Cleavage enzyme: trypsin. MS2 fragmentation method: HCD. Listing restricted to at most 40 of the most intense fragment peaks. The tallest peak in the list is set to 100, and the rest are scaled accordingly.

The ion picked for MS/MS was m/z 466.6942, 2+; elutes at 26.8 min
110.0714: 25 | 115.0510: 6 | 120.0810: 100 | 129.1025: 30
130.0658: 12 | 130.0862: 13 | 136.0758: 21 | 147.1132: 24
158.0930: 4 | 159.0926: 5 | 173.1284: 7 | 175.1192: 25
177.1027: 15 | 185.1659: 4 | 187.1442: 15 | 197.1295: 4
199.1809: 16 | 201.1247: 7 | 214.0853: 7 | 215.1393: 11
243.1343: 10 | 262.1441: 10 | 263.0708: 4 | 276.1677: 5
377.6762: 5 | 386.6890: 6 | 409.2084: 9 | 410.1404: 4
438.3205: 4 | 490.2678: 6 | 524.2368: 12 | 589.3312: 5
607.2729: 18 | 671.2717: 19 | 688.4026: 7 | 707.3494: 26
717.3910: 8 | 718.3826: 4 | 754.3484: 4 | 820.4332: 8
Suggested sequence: GGFM[+15.9949]DFDK
Assignment confidence: high
Monoisotopic mass: 931.3746 Da
Precursor neutral mass: 931.374 Da
Assigned peaks:
115.0510  b(2)
120.0810  imm F
129.1025  y(1)-H2O
130.0862  y(1)-NH3
147.1132  y(1)
262.1441  y(2)
409.2084  y(3)
410.1404  int(FM[+15.9949]D)
524.2368  y(4)
607.2729  y(5)-CH4SO
671.2717  y(5)